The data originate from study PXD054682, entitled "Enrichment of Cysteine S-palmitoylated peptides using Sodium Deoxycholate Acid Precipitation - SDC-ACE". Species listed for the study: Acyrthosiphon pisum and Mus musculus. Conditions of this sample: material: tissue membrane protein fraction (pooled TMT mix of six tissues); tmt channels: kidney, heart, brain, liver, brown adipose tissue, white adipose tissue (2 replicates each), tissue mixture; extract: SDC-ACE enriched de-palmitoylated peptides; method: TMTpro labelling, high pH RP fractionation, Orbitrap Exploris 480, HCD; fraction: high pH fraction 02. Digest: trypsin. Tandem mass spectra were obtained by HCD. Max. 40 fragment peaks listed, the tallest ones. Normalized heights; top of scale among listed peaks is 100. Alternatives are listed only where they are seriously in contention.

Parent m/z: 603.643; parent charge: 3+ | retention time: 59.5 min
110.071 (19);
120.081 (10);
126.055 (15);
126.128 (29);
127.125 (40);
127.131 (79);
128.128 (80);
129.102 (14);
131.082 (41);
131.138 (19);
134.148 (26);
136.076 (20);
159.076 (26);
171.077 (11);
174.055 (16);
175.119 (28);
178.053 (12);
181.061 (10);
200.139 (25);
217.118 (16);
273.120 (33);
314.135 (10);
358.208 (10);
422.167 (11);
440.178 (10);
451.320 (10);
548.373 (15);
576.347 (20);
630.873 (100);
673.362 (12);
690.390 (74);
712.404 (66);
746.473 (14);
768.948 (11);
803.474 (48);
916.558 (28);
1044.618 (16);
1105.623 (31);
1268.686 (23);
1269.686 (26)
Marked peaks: y1 +R 175.119; y5 576.347; y6 +N 690.390; y7 +I 803.474; y8 +L 916.558; y9 +Q 1044.618; y6-NH3 673.362
Plausible peptides: {"ESGTTAW[Dioxidation]QLINSSVKR": "very low"}
Measured neutral mass: 1807.907 Da